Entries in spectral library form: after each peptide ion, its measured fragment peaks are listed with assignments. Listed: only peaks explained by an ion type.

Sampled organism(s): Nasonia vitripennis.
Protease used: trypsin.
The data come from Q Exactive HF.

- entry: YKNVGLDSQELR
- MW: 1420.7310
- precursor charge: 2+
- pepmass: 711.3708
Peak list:
102.055 157 (immonium E) / 136.076 360 (immonium Y) / 175.119 422 (y1) / 288.202 203 (y2) /
292.165 437 (b2) / 406.210 285 (b3) / 629.844 239 (y11++) / 632.336 303 (y5) /
747.360 251 (y6) / 860.457 152 (y7) / 917.468 999 (y8) / 1016.535 390 (y9) /
1130.580 954 (y10)
How sure: high

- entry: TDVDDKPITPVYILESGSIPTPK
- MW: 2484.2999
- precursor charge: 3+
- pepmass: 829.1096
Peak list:
197.128 177 (internal PV) / 215.138 176 (internal IT) / 217.081 213 (b2) / 244.165 670 (y2) /
360.189 194 (internal PVY) / 424.254 423 (y4-H2O) / 442.264 668 (y4) / 591.308 270 (b11++) /
642.385 186 (y6) / 672.835 405 (b12++) / 699.402 577 (y7) / 729.378 176 (b13++) /
786.433 820 (y8) / 884.437 181 (b8) / 915.477 999 (y9) / 967.468 172 (b9-H2O) /
985.481 378 (b9) / 1028.561 805 (y10) / 1141.641 209 (y11) / 1181.599 640 (b11) /
1344.664 451 (b12) / 1457.758 202 (b13)
How sure: high

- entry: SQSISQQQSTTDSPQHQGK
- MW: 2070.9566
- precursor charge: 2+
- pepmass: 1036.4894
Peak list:
204.133 132 (y2) / 216.097 634 (b2) / 285.120 717 (b3-H2O) / 303.129 469 (b3) /
332.192 297 (y3) / 398.202 447 (b4-H2O) / 416.217 140 (b4) / 469.252 384 (y4) /
694.357 668 (y6) / 781.399 999 (y7) / 828.878 288 (y15++) / 896.415 174 (y8) /
920.432 126 (y17-NH3++) / 928.935 168 (y17++) / 929.437 291 (y17++ isotope) / 997.472 500 (y9) /
1027.482 153 (p-H2O++) / 1027.980 694 (p-NH3++) / 1098.509 427 (y10) / 1185.542 764 (y11) /
1296.576 359 (y12-NH3) / 1313.605 412 (y12) / 1424.633 314 (y13-NH3) / 1441.645 342 (y13) /
1569.707 132 (y14) / 1656.743 641 (y15)
How sure: high

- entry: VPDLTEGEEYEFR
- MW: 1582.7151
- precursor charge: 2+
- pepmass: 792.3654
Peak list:
120.081 220 (immonium F) / 136.075 434 (immonium Y) / 169.133 271 (a2) / 175.119 398 (y1) /
185.091 175 (internal PD-CO) / 187.144 289 (internal LT-CO) / 197.128 231 (b2) / 201.123 351 (internal DL-CO) /
213.086 863 (internal PD) / 215.139 109 (internal LT) / 229.116 167 (internal DL) / 312.154 453 (b3) /
322.186 338 (y2) / 326.170 498 (internal PDL) / 397.244 241 (a4) / 425.238 152 (b4) /
427.218 195 (internal PDLT) / 556.259 130 (internal PDLTE) / 614.292 154 (y4) / 733.825 168 (y12-H2O++) /
734.316 116 (y12-NH3++) / 742.828 642 (y12++) / 872.369 140 (y6) / 929.398 939 (y7) /
1058.438 691 (y8) / 1159.486 999 (y9) / 1272.569 298 (y10) / 1387.596 589 (y11) /
1484.651 146 (y12)
How sure: high

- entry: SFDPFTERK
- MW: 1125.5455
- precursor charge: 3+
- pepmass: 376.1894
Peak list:
84.081 239 (immonium K-NH3) / 120.081 999 (immonium F) / 129.102 499 (y1-H2O) / 130.087 153 (y1-NH3) /
147.113 298 (y1) / 207.113 937 (a2) / 235.107 179 (b2) / 389.215 660 (y6++) /
446.729 114 (y7++) / 533.303 374 (y4) / 680.371 237 (y5)
How sure: high